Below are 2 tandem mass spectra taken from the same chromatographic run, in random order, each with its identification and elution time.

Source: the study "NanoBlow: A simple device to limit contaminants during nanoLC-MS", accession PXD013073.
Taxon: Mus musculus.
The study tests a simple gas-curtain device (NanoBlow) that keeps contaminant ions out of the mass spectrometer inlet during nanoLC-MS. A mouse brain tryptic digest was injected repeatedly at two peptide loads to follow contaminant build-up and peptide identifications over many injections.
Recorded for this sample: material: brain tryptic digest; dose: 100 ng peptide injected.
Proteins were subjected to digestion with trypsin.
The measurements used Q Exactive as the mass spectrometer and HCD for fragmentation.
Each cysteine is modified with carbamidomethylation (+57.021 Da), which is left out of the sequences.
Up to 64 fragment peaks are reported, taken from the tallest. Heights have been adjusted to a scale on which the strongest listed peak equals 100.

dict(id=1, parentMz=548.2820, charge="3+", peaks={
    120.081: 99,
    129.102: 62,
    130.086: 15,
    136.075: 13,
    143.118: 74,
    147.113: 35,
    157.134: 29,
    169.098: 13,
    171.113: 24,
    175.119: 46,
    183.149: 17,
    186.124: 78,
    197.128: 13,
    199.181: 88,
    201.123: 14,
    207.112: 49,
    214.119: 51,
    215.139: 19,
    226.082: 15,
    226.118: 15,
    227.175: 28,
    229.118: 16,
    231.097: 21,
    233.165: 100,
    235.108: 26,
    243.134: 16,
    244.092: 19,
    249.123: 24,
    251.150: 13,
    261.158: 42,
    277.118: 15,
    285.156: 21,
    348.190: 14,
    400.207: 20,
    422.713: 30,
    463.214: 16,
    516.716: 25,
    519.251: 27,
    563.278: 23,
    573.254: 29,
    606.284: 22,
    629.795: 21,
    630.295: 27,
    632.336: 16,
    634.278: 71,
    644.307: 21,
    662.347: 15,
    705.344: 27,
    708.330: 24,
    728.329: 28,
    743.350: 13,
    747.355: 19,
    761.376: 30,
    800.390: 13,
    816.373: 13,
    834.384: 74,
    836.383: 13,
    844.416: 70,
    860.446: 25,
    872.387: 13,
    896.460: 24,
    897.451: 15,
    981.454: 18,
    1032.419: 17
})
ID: ILEFENPHVTSNNK at M+1 [high, 85%]
Marked peaks: 120.081 -> imm. F, 129.102 -> y1-H2O, 130.086 -> y1-NH3, 147.113 -> y1, 199.181 -> a2, 227.175 -> b2, 261.158 -> y2, 400.207 -> y7²⁺, 563.278 -> y5, 632.336 -> b5, 662.347 -> y6, 708.330 -> y12²⁺, 896.460 -> y8
tR = 46.2 min

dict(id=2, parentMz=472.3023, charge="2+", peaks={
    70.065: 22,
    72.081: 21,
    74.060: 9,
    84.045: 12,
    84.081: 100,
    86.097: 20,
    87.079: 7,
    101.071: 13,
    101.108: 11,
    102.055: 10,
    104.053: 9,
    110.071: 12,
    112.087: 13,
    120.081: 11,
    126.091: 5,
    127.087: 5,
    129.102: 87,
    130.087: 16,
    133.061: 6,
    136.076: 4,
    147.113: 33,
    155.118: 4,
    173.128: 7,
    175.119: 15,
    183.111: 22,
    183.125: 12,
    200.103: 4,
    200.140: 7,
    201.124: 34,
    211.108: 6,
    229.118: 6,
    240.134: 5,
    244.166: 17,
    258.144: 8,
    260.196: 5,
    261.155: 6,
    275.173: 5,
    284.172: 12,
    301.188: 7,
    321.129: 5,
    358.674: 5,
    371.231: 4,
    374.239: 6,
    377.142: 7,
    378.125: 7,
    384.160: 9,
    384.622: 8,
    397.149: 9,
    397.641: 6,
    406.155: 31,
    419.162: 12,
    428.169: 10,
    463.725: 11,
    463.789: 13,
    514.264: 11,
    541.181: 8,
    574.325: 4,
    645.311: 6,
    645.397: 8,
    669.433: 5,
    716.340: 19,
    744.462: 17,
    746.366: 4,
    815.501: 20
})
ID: KAVSAIVQK [very high, 99%]
Marked peaks: 72.081 -> imm. V, 84.045 -> imm. Q-NH3, 84.081 -> imm. K-NH3, 86.097 -> imm. L/I, 101.071 -> imm. Q, 101.108 -> a1, 129.102 -> y1-H2O, 130.087 -> y1-NH3, 147.113 -> y1, 183.111 -> b2-NH3, 200.140 -> b2, 244.166 -> y4²⁺, 258.144 -> y2-NH3, 275.173 -> y2, 371.231 -> int(VSAI), 374.239 -> y3, 463.789 -> parent-NH3²⁺, 645.397 -> y6, 669.433 -> b7, 744.462 -> y7, 815.501 -> y8
tR = 11.6 min